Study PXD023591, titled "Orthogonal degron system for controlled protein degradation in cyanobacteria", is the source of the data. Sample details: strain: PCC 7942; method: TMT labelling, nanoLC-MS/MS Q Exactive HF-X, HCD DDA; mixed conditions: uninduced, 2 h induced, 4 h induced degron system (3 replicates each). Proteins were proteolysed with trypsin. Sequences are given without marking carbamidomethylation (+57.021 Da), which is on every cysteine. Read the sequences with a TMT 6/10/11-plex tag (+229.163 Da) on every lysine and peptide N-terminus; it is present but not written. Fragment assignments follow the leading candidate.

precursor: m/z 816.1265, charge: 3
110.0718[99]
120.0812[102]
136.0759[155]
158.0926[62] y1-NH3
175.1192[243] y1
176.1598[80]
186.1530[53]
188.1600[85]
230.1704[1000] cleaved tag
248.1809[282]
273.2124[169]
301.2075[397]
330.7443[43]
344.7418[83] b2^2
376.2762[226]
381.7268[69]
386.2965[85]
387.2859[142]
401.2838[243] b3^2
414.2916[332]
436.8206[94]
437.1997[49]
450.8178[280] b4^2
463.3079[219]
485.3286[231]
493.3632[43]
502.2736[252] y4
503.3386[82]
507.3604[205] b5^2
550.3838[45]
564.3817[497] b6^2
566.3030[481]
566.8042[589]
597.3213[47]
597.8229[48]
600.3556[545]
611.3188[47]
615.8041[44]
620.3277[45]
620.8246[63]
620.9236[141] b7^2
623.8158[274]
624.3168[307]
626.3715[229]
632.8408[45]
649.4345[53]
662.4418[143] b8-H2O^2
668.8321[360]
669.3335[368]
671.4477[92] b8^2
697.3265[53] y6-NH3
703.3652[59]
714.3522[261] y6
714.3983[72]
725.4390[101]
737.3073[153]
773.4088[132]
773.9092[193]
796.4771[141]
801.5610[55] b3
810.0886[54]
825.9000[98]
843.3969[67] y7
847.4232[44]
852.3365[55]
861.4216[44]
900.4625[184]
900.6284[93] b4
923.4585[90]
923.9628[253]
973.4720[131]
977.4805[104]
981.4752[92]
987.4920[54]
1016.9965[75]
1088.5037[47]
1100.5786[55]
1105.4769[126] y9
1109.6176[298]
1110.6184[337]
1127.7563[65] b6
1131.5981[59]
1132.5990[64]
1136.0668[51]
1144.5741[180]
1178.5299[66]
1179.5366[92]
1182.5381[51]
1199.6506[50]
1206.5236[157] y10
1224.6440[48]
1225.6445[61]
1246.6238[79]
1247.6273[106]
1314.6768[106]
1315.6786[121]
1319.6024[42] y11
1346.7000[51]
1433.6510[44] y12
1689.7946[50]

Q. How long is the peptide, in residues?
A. It contains 17 residues.

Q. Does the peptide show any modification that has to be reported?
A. No reportable modification.

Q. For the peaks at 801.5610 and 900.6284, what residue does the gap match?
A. With a residue mass of 99.0684, valine (V) matches the gap of 99.0674.

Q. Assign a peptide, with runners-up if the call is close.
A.
  KTIVLNLTMMEPDQAQR (near certain)